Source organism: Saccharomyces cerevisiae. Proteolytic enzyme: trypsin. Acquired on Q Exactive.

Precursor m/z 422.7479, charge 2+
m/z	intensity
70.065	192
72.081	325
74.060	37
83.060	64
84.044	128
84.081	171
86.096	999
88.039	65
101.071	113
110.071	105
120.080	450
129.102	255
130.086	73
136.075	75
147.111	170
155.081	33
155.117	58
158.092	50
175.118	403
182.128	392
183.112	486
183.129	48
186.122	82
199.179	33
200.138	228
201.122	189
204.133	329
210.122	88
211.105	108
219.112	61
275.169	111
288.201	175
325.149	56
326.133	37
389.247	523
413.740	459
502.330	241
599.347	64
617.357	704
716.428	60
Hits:
1) QVDLTLR - 99%
Modifications: none
Theoretical neutral mass: 843.4814 Da
Precursor mass error: -0.2 ppm
Matched intensity: 59%
Cleavages seen: 6 of 6
Measured neutral mass: 843.481 Da
Order taken from the database: none
Ions assigned: y1 +R at 175.118, y2 +L at 288.201, y3 +T at 389.247, y4 +L at 502.330, y5 +D at 617.357, y6 +V at 716.428, y1-NH3 at 158.092, y5-H2O at 599.347, b2-H2O at 210.122, b2-NH3 at 211.105, b3-H2O at 325.149, b3-NH3 at 326.133, a1 at 101.071, a2 at 200.138, prec-H2O++ at 413.740, imm(V) at 72.081, imm(T) at 74.060, imm(Q-NH3) at 84.044, imm(L/I) at 86.096, imm(D) at 88.039